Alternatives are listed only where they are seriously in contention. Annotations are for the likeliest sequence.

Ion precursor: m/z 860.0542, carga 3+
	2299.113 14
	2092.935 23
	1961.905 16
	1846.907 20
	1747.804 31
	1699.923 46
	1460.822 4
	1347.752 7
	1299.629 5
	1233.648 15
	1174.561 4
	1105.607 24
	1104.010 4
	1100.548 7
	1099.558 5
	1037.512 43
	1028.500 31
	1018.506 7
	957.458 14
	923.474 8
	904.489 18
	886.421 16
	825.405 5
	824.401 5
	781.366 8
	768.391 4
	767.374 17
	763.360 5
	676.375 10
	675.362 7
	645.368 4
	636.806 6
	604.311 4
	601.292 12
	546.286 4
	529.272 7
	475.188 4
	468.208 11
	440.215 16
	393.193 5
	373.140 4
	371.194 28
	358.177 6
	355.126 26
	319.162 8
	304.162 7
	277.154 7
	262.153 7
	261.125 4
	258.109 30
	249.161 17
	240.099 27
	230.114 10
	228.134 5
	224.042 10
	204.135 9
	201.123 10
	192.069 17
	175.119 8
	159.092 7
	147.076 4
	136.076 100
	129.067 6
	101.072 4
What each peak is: 175.119 y1, 304.162 y2, 546.286 y4, 1299.629 y12, 781.366 y14++, 1747.804 y15, 1961.905 y17, 2092.935 y18, 258.109 b2, 373.140 b3, 240.099 b2-H2O, 355.126 b3-H2O, 468.208 b4-H2O, 230.114 a2, 475.188 internal DIMD, 101.072 Q immonium, 159.092 W immonium
Peptide: EQDIMDVWFDSGSSHQAVLEER (confidence 99%)
Modifications: none | Theoretical neutral mass: 2577.1442 Da | Precursor error: -1.3 ppm | Explained intensity: 26% | Cleavages seen: 10 of 21 | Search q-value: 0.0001 | From protein: Isoleucine--tRNA ligase (ileS, Q45477) | Organism: Bacillus subtilis

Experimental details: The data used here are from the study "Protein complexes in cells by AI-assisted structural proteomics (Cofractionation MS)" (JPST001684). The biological material was derived from Bacillus subtilis subsp. subtilis str. 168. Sample details: strain: 168. Digestion was done with trypsin. Run on Q Exactive.